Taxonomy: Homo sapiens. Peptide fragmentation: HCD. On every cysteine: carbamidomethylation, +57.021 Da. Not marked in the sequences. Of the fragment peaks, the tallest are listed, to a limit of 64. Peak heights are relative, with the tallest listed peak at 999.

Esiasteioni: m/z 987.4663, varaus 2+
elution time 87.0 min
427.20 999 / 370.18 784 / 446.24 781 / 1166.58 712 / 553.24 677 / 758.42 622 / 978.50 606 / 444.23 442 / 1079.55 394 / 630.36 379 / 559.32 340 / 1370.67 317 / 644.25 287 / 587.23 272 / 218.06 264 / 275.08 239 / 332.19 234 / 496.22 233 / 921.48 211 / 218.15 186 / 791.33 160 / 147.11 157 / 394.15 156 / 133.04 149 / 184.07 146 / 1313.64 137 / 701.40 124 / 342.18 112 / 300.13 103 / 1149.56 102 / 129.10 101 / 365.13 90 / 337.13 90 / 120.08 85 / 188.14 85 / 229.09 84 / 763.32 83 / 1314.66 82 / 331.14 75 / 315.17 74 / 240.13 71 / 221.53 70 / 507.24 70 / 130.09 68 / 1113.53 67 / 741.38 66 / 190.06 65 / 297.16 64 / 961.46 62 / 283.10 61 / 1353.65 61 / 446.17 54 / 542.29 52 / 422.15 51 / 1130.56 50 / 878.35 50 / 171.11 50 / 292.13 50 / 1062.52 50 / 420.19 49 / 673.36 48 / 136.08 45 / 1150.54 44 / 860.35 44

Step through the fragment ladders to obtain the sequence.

A precursor at m/z 987.4663 with charge 2+ means a neutral mass of 1972.918 Da.

Stepping through the y ions from the C-terminus, beginning from water plus a proton (19.018):
y1 147.11: +128.09 = K
y2 218.15: +71.04 = A
y3 332.19: +114.04 = N
y4 446.24: +114.05 = N
y5 559.32: +113.08 = L/I
y6 630.36: +71.04 = A
y7 701.40: +71.04 = A
y8 758.42: +57.02 = G
y9 921.48: +163.06 = Y
y10 978.50: +57.02 = G
y11 1079.55: +101.05 = T
y12 1166.58: +87.03 = S
y13 1313.64: +147.06 = F
y14 1370.67: +57.03 = G
What is left from the last y ion to MH+: 603.26 = an open gap

Reading, N- to C-terminus: <gap 603.26>GFSTGYGAALNNAK (unresolved stretches are given as masses). L = Leu or Ile.

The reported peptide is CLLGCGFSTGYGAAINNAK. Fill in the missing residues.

603.26 Da is C(+57.02)LLGC(+57.02), whose residues add up to 603.251.
The peptide's calculated mass is 1972.914 Da.

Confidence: 0.99
Labelled peaks:
  120.08 F immonium
  129.10 y1-H2O
  130.09 y1-NH3
  133.04 a1
  136.08 Y immonium
  147.11 y1
  171.11 int. LG
  190.06 int. GC-CO
  218.06 int. GC
  218.15 y2
  229.09 int. NN
  275.08 int. GCG
  292.13 int. GFS
  300.13 int. NNA
  315.17 y3-NH3
  331.14 int. LGC
  332.19 y3
  365.13 int. CGF
  422.15 int. GCGF
  444.23 b4
  446.24 y4
  542.29 y5-NH3
  559.32 y5
  630.36 y6
  701.40 y7
  741.38 y8-NH3
  758.42 y8
  921.48 y9
  978.50 y10
  1062.52 y11-NH3
  1079.55 y11
  1149.56 y12-NH3
  1166.58 y12
  1313.64 y13
  1353.65 y14-NH3
  1370.67 y14